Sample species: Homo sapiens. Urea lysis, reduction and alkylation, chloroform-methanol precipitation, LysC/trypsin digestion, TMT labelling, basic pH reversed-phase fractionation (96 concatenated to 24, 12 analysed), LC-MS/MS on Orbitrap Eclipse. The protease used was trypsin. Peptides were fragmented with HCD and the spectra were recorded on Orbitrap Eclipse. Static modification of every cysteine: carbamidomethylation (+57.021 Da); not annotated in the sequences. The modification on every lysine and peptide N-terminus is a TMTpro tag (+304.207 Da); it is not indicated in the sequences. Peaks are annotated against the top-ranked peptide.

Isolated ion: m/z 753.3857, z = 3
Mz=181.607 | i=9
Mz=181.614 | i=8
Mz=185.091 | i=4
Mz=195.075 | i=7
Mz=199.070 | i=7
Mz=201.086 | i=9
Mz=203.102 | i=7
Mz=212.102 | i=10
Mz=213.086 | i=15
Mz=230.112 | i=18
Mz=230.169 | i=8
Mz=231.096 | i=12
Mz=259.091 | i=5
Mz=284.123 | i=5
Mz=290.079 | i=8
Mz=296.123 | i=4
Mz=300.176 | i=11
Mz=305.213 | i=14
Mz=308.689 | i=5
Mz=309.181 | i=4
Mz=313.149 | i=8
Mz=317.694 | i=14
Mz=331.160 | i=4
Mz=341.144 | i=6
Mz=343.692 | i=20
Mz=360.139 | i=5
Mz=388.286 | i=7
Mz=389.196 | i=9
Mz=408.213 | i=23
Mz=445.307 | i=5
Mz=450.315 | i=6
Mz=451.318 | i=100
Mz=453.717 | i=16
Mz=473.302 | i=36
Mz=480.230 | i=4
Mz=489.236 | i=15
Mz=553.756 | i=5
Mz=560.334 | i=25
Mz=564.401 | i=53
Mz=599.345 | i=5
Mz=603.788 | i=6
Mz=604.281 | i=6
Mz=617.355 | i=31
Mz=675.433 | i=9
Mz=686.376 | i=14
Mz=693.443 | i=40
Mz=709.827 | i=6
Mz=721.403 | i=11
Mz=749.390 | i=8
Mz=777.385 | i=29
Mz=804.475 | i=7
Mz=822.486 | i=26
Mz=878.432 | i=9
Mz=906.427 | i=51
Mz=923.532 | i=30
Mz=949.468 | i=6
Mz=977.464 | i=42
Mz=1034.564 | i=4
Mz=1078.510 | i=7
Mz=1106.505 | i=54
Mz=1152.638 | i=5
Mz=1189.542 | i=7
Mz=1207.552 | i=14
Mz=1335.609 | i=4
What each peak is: EA internal at 201.086; ET-CO internal at 203.102; TQ-H2O internal at 212.102; ET-H2O internal at 213.086; TQ internal at 230.112; ET internal at 231.096; EE internal at 259.091; CE internal at 290.079; cleaved tag at 305.213; TQT-H2O internal at 313.149; TQT internal at 331.160; TEE internal at 360.139; a2 at 445.307; y1 at 451.318; b2 at 473.302; b3 at 560.334; y2 at 564.401; b4-H2O at 599.345; b4 at 617.355; y3-H2O at 675.433; y3 at 693.443; a5 at 749.390; b5 at 777.385; y4-H2O at 804.475; y4 at 822.486; a6 at 878.432; b6 at 906.427; y5 at 923.532; a7 at 949.468; b7 at 977.464; y6-NH3 at 1034.564; a8 at 1078.510; b8 at 1106.505; y7 at 1152.638; b9-H2O at 1189.542; b9 at 1207.552; b10 at 1335.609
Proposed peptide: PASGCEAETQTEELK, 0.99
PTMs: only the fixed ones
Molecular formula: C82[13C]14H158N20[15N]4O35S
Calculated mass: 2257.1393 Da
Explained intensity: 75%
Cleavages seen: 13 of 14
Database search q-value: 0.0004
Source protein: Cation-independent mannose-6-phosphate receptor (IGF2R, P11717)
Organism: Homo sapiens
Observed mass: 2257.135 Da